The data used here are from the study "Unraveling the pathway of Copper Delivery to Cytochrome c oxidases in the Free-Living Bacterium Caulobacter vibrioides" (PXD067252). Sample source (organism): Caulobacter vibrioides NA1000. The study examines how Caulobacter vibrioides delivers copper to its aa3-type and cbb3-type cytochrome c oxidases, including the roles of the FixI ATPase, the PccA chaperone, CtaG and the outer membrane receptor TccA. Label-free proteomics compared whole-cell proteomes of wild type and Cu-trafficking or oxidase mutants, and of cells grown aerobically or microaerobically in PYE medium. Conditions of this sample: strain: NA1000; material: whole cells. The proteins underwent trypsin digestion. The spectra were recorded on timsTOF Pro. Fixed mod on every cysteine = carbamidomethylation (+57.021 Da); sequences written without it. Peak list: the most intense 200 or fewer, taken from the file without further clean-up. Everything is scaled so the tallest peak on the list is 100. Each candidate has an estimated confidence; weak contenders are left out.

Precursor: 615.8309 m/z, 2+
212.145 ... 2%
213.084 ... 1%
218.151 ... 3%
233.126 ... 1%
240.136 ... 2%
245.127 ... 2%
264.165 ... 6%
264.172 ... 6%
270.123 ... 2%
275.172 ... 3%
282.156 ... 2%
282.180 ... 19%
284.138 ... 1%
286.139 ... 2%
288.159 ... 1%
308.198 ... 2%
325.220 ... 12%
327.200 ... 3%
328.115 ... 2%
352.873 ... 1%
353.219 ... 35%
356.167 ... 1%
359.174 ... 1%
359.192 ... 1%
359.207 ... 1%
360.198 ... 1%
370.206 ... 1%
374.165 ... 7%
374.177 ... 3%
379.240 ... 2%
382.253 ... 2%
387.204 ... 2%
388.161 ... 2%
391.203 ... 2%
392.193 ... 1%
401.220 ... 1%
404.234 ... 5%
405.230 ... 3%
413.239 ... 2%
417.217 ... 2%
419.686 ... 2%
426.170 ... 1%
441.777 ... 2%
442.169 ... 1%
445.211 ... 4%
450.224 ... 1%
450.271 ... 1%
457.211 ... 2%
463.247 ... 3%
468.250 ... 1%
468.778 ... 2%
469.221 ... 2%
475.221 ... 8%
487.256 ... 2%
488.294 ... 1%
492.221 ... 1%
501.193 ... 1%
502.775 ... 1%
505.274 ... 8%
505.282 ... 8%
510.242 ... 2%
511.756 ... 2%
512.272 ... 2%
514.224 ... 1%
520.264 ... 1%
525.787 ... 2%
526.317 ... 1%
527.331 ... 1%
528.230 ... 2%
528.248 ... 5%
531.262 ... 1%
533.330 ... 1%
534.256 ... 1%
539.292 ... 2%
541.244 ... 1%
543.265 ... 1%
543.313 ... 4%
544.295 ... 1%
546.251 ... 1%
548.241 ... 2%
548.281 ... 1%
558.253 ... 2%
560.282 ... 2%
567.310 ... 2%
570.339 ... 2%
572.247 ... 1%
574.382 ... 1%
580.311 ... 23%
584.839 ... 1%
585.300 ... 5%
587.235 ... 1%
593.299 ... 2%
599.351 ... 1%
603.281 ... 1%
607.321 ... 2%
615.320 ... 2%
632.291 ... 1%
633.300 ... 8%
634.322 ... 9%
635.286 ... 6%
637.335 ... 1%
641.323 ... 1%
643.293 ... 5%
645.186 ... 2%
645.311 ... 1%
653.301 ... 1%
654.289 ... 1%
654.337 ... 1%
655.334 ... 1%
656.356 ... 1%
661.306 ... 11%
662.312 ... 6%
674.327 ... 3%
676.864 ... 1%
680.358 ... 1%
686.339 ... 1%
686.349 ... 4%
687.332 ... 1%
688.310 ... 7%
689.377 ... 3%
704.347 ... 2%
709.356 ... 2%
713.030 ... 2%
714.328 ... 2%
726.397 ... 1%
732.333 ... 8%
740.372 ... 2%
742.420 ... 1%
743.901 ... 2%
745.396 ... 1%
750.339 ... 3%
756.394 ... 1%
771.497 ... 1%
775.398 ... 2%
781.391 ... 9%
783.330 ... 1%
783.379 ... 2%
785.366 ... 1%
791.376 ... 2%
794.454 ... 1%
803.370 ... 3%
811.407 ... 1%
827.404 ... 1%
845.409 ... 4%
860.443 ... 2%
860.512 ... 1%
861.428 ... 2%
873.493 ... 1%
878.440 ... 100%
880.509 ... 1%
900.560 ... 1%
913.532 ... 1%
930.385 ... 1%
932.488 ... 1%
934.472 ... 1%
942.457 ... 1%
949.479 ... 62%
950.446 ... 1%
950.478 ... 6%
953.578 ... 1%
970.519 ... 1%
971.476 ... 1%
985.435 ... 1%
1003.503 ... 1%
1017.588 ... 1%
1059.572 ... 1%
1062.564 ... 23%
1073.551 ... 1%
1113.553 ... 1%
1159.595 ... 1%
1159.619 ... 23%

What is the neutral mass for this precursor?
Computed: 1229.647 Da. Method: (m/z − 1.00728) × 2.

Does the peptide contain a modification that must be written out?
No modifications to list.

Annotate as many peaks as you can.
y2+ (218.151), y3+ (404.234), y4+ (505.274), y5+ (634.322), y6+ (781.391), y6++ (391.203), y7+ (878.440), y8+ (949.479), y9+ (1062.564), y10+ (1159.619), y10++ (580.311), b3+ (282.180), b4+ (353.219), b5+ (450.271), b7+ (726.397), y3-NH3+ (387.204), y7-H2O+ (860.443), y7-NH3+ (861.428), b3-H2O+ (264.172), prec-NH3++ (607.321), internal TWA (359.174), internal APFE (445.211), internal PFET (475.221), internal PFETWA (732.333), y8+ isotope (950.478)

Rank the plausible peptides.
APLAPFETWAK (prob. 99%)